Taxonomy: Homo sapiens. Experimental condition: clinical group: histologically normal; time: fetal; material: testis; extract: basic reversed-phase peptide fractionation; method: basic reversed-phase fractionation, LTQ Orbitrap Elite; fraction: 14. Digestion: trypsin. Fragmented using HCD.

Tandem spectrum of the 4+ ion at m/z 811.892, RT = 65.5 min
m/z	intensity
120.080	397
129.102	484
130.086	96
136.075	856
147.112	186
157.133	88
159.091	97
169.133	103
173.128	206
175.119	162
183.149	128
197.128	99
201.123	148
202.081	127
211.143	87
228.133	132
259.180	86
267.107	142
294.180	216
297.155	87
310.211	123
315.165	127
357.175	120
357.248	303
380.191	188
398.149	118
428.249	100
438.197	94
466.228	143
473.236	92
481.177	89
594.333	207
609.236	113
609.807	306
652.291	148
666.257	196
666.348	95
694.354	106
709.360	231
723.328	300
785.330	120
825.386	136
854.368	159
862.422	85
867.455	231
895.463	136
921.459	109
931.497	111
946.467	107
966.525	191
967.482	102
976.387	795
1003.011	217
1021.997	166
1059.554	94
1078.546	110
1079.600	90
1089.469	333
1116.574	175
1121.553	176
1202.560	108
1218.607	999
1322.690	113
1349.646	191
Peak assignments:
147.11	y1
594.33	y4
709.36	y5
895.46	y7
1121.55	y9
1218.61	y10
609.81	y10²⁺
1349.65	y11
921.46	y15²⁺
1022.00	y17²⁺
1078.55	y18²⁺
481.18	b4
609.24	b5
666.26	b6
976.39	b8
1089.47	b9
1202.56	b10
129.10	y1-H2O
130.09	y1-NH3
173.13	internal SI-CO
201.12	internal SI
202.08	internal NS
228.13	internal LN
267.11	internal EH
297.16	internal LNS-H2O
315.17	internal LNS
380.19	internal IEH
398.15	internal EHM
428.25	internal LLNS
120.08	imm F
136.08	imm Y
Peptide candidates: {"[Carbamyl]-ANDHQGFYLLNSIIEHMPPESVDQYRK": "confident"}
Mods: carbamylation on the N-terminus; Elemental formula: C143H214N40O45S; Monoisotopic mass: 3243.5407 Da; Protein's organism: Homo sapiens; Precursor neutral mass: 3243.539 Da; Stretches of unproven order: A1-H4, F7-Y8, N11-S12, I13-H16, P19-E20, S21-V22, Q24-R26